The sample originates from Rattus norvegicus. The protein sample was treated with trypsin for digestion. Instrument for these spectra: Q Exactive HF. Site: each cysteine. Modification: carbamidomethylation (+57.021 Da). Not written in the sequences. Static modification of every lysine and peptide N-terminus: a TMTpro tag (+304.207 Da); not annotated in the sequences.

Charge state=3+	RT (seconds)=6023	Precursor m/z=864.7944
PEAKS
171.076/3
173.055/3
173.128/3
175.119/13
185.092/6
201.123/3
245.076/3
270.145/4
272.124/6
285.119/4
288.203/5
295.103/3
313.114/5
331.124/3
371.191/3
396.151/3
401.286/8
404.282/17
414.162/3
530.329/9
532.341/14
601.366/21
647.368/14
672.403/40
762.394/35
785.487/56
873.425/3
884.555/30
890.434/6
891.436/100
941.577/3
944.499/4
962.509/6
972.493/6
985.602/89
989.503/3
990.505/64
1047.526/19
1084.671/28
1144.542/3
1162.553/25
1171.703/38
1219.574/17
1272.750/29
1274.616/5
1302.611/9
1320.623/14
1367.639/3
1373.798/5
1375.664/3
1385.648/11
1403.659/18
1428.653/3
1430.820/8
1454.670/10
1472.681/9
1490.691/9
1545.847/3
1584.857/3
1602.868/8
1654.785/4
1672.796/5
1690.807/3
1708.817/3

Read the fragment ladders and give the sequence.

The precursor is at m/z 864.7944, its charge is 3+, and its neutral mass is 2591.361 Da.

y-ion ladder, read starting at the C-terminus, from H2O plus a proton (19.018):
y1 175.119: +156.101 = R
y2 288.203: +113.084 = L/I
y3 401.286: +113.083 = L/I
y4 530.329: +129.043 = E
y5 601.366: +71.037 = A
y6 672.403: +71.037 = A
y7 785.487: +113.084 = L/I
y8 884.555: +99.068 = V
y9 985.602: +101.047 = T
y10 1084.671: +99.069 = V
y11 1171.703: +87.032 = S
y12 1272.750: +101.047 = T
y13 1373.798: +101.048 = T
y14 1430.820: +57.022 = G
y15 1545.847: +115.027 = D
y16 1602.868: +57.021 = G
Intact peptide (MH+) less the final y ion: 989.50 = a gap that this step does not resolve

Take a proton (1.007) as the start and read the b series from the N-terminus:
b1 404.282: +403.275 = V with the terminal +304.21
b2 532.341: +128.059 = Q
b3 647.368: +115.027 = D
b4 762.394: +115.026 = D
b5 891.436: +129.042 = E
b6 990.505: +99.069 = V
b7 1047.526: +57.021 = G
b8 1162.553: +115.027 = D
b9 1219.574: +57.021 = G
b10 1320.623: +101.049 = T
b(n) 1708.817: +388.194 = a gap that this step does not resolve

Record: peptide VQDDEVGDGTTSVTVLAAELLR, matched; mass 2591.361 Da, calculated. Caveat: nothing in these steps tells L from I.

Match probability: 99%
Fragment ions: {"173.055": "int. GD", "173.128": "int. VT-CO", "175.119": "y1+", "201.123": "int. VT", "245.076": "int. DE", "272.124": "int. VGD", "288.203": "y2+", "331.124": "int. GDGT", "401.286": "y3+", "404.282": "b1+", "530.329": "y4+", "532.341": "b2+", "601.366": "y5+", "647.368": "b3+", "672.403": "y6+", "762.394": "b4+", "785.487": "y7+", "873.425": "b5-H2O+", "884.555": "y8+", "891.436": "b5+", "962.509": "a6+", "972.493": "b6-H2O+", "985.602": "y9+", "990.505": "b6+", "1047.526": "b7+", "1084.671": "y10+", "1144.542": "b8-H2O+", "1162.553": "b8+", "1171.703": "y11+", "1219.574": "b9+", "1272.750": "y12+", "1302.611": "b10-H2O+", "1320.623": "b10+", "1373.798": "y13+", "1403.659": "b11-H2O+", "1430.820": "y14+", "1490.691": "b12-H2O+", "1545.847": "y15+", "1584.857": "y16-H2O+", "1602.868": "y16+", "1690.807": "b14-H2O+", "1708.817": "b14+"}